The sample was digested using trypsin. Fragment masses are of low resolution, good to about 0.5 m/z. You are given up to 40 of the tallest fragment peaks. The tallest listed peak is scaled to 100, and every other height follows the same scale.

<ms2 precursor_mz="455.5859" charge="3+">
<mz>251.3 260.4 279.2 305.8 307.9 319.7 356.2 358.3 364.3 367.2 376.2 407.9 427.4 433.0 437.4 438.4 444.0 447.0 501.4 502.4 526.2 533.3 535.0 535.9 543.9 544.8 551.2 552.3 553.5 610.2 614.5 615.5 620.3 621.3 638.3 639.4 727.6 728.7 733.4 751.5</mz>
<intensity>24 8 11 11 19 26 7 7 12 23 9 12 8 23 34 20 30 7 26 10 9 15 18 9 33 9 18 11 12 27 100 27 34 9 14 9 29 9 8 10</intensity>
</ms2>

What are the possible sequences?
DYSNASIIQIIK
Estimated probability: 0.99

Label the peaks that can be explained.
y2	260.4
b2	279.2
y5(2+)	307.9
b6(2+)	319.7
y3-NH3	356.2
y6(2+)	364.3
b7(2+)	376.2
y7(2+)	407.9
b8(2+)	433.0
y4	501.4
y4+i	502.4
b5-H2O	533.3
y10(2+)	543.9
b10(2+)	553.5
y5	614.5
y5+i	615.5
b6-H2O	620.3
b6-H2O+i	621.3
b6	638.3
y6	727.6
y6+i	728.7
b7-H2O	733.4
b7	751.5